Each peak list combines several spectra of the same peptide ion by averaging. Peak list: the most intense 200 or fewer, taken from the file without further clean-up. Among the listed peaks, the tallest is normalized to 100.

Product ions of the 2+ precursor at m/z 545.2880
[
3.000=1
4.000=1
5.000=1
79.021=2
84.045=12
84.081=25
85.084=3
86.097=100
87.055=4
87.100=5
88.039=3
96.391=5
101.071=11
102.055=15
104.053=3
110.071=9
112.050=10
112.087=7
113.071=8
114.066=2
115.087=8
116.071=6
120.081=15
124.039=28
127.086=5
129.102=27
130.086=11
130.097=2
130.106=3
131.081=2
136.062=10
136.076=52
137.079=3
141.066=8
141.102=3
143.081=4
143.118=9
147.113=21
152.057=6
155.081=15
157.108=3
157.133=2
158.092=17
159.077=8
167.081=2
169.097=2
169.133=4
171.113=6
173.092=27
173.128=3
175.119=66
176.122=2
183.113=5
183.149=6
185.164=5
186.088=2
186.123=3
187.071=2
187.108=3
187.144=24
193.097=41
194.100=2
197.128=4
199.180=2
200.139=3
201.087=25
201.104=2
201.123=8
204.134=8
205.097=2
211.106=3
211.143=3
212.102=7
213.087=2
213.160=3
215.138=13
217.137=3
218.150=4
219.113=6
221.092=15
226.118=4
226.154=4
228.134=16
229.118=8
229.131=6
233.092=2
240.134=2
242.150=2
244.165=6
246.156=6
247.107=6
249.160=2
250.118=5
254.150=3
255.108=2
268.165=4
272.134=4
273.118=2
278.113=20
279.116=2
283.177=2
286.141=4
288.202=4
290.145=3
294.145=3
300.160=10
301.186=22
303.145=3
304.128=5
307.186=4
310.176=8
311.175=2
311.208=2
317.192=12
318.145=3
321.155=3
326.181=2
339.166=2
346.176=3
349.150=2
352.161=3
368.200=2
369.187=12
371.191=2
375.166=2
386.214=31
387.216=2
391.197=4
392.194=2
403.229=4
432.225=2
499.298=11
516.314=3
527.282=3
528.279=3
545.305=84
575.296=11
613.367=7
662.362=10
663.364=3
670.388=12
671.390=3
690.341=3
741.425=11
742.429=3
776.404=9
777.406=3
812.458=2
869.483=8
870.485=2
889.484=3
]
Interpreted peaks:
| m/z | ion |
|---|---|
| 175.12 | y1+ |
| 290.15 | y2+ |
| 403.23 | y3+ |
| 516.31 | y4+ |
| 613.37 | y5+ |
| 307.19 | y5++ |
| 670.39 | y6+ |
| 741.43 | y7+ |
| 812.46 | y8+ |
| 869.48 | y9+ |
| 221.09 | b2+ |
| 278.11 | b3+ |
| 349.15 | b4+ |
| 157.11 | y1-H2O+ |
| 158.09 | y1-NH3+ |
| 272.13 | y2-H2O+ |
| 273.12 | y2-NH3+ |
| 193.10 | a2+ |
| 250.12 | a3+ |
| 321.16 | a4+ |
| 226.12 | internal AGP |
| 268.17 | internal GPI |
| 86.10 | imm. L/I |
| 88.04 | imm. D |
| 112.09 | imm. R-NH3 |
| 136.08 | imm. Y |
| 87.10 | imm. L/I iso1 |
| 137.08 | imm. Y iso1 |
| 176.12 | y1+ iso1 |
| 194.10 | a2+ iso1 |
| 279.12 | b3+ iso1 |
| 671.39 | y6+ iso1 |
| 742.43 | y7+ iso1 |
| 870.49 | y9+ iso1 |
Peptide candidates:
1. GYGAAGPIIDR	99%
Modified residues: none
Elemental formula: C48H76N14O15
Calculated monoisotopic mass: 1088.5615 Da
Explained intensity: 33%
Order not fixed by the main ion series: G1-Y2

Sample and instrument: Species: Escherichia coli. Precursor fragmentation: HCD.